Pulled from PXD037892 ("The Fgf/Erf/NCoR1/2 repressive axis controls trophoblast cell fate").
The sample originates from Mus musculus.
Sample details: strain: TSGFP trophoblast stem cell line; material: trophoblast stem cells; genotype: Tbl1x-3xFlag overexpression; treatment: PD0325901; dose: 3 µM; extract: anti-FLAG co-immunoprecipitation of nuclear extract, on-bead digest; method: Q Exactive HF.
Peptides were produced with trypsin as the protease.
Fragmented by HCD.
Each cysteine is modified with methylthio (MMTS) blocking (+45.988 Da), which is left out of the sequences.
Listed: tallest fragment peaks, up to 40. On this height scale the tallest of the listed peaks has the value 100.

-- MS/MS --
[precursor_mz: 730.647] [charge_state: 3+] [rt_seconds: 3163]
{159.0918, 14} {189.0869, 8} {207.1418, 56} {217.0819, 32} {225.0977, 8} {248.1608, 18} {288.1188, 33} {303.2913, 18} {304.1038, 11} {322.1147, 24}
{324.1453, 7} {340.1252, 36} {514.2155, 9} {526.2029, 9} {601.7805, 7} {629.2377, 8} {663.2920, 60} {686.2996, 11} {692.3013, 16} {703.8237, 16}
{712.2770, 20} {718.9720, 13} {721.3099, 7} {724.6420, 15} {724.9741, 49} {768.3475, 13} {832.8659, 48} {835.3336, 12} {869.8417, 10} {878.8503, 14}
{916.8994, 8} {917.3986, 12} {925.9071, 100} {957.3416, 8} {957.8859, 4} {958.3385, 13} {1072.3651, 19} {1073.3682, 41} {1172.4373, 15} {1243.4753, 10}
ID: DSHWEENRNENSGNSWTK
Reliability: high, 90%
Close rivals: n/a
Molecular formula: C90H128N30O35
Explained intensity: 59%
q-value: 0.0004
From protein: MKIAA3013 protein (Scaf11, Q6ZPE9)
Order taken from the database: N7-N14, T17-K18
Peaks accounted for: 159.0918: imm(W), 225.0977: int SH, 248.1608: y_2, 322.1147: b_3-H2O, 324.1453: int HW, 340.1252: b_3, 526.2029: b_4, 663.2920: y_16 3+, 692.3013: y_17 3+, 703.8237: y_12 2+, 724.6420: p-H2O 3+, 724.9741: p-NH3 3+, 768.3475: y_13 2+, 832.8659: y_14 2+, 835.3336: b_14 2+, 869.8417: b_15-H2O 2+, 878.8503: b_15 2+, 916.8994: y_15-H2O 2+, 917.3986: y_15-NH3 2+, 925.9071: y_15 2+
Likely co-fragmented peptide: SEAVDSCSDSQER (2+, m/z 729.78): 217.0819: b_2, 288.1188: b_3, 721.3099: y_6, 957.3416: y_8, 1072.3651: y_9